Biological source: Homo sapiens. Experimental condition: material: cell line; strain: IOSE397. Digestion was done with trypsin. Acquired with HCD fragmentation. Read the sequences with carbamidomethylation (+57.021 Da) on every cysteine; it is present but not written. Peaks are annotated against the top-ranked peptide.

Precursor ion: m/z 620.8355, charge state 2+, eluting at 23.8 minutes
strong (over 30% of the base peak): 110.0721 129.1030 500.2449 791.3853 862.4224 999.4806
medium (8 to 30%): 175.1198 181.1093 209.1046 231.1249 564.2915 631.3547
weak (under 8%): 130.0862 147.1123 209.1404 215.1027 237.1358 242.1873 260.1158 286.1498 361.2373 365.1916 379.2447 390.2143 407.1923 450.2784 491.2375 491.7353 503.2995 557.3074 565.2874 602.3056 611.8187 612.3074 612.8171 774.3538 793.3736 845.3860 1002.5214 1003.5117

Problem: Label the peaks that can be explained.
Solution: [(175.1198, "y(1) +R"), (390.2143, "y(3) +SQ"), (503.2995, "y(4) +L"), (631.3547, "y(5) +Q"), (791.3853, "y(6) +C"), (862.4224, "y(7) +A"), (999.4806, "y(8) +H"), (500.2449, "y(8)^2"), (564.2915, "y(9)^2 +K"), (242.1873, "b(2) +IK"), (379.2447, "b(3) +H"), (450.2784, "b(4) +A"), (286.1498, "y(2)-NH3"), (774.3538, "y(6)-NH3"), (491.2375, "y(8)-H2O^2"), (491.7353, "y(8)-NH3^2"), (361.2373, "b(3)-H2O"), (181.1093, "int(HA-CO)"), (209.1046, "int(HA)"), (110.0721, "immonium H")]

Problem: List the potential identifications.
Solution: IKHACQLSQR, secure, 99%

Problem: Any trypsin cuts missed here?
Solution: Missed sites: 1, after K2.